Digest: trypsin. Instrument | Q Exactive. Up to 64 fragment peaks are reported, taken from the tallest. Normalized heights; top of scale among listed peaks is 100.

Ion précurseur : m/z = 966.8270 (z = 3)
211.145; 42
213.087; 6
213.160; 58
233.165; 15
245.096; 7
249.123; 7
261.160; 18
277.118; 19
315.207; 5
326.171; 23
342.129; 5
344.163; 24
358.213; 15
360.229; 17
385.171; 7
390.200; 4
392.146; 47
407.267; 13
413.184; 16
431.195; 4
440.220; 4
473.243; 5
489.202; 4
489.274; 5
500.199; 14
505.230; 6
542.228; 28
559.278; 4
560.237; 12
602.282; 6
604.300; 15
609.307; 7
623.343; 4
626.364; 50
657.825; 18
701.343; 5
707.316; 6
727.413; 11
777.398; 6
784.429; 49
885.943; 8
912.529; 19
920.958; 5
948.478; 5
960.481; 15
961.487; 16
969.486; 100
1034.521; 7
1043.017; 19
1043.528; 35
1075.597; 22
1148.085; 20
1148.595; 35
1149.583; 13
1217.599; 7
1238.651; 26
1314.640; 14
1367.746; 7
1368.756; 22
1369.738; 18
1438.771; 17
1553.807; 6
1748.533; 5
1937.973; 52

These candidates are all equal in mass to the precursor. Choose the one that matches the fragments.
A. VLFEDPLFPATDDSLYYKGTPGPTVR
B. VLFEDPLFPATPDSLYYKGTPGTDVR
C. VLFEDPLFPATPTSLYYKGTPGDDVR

A, namely VLFEDPLFPATDDSLYYKGTPGPTVR. The counts of b and y ions that match are 20 for A, 12 for B and 11 for C.

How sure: near certain
What each peak is:
mz,ion
969.486,y18++
213.160,b2+
1937.973,y18+
626.364,y6+
784.429,y8+
392.146,internal-FED
211.145,internal-PL
1148.595,y21++ M+1
1238.651,y11+
326.171,internal-DPL
1075.597,y10+
1148.085,y21++
277.118,internal-FE
1043.017,y19++
912.529,y9+
261.160,internal-LF
360.229,b3+
1438.771,y13+
961.487,b8+
233.165,internal-LF-CO
358.213,y3-NH3+
604.300,b5+
960.481,y18-H2O++
500.199,internal-PATDD
727.413,y7+
1034.521,y19-NH3++
249.123,internal-FE-CO
385.171,internal-PATD
777.398,y14++
213.087,internal-DP
1553.807,y14+
505.230,internal-LFED
473.243,internal-DPLF
920.958,y17++
701.343,b6+
342.129,internal-EDP
489.274,b4+
489.202,internal-FEDP
440.220,internal-LYY
390.200,internal-LFE